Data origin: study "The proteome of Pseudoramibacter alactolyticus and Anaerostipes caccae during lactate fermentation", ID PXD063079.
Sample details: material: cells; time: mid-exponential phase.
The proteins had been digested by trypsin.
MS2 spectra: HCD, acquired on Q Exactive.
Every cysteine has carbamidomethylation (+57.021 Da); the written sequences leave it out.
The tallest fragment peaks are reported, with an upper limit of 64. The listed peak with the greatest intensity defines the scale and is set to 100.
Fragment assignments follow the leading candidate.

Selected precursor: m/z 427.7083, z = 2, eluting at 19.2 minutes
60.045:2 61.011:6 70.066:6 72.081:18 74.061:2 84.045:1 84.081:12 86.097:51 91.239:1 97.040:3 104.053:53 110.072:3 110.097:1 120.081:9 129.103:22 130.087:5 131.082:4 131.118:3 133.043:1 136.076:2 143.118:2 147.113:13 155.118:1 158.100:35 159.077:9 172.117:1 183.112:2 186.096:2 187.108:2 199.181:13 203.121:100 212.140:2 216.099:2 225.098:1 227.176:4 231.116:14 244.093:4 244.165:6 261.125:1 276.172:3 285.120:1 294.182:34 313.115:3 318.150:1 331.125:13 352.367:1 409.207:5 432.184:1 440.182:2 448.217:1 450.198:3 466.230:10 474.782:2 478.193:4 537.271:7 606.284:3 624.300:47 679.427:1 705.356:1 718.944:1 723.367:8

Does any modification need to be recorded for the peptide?
No reportable modification.

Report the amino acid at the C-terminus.
K (lysine).

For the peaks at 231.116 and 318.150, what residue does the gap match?
Gap 87.034: serine (S), residue mass 87.032.

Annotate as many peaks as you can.
y1+ +K 147.113 | y2+ +F 294.182 | y3+ +D 409.207 | y4+ +G 466.230 | y5+ +A 537.271 | y6+ +S 624.300 | y7+ +V 723.367 | b2+ +MV 231.116 | b3+ +S 318.150 | y1-H2O+ 129.103 | y1-NH3+ 130.087 | y2-H2O+ 276.172 | y4-H2O+ 448.217 | y6-H2O+ 606.284 | y7-H2O+ 705.356 | a2+ 203.121 | int(SA-CO) 131.082 | int(SA) 159.077 | int(VS) 187.108 | int(SAG) 216.099 | int(AGD) 244.093 | int(SAGD) 331.125 | imm(S) 60.045 | imm(V) 72.081 | imm(K-NH3) 84.081 | imm(M) 104.053 | imm(F) 120.081

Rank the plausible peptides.
MVSAGDFK
Estimated confidence: near certain, 99%

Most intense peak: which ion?
The ion observed at m/z 203.121 is a2+. It represents the first 2 residues (MV), charge 1+, minus CO.

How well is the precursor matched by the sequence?
The theoretical m/z is 427.7075, which gives an error of +1.9 ppm.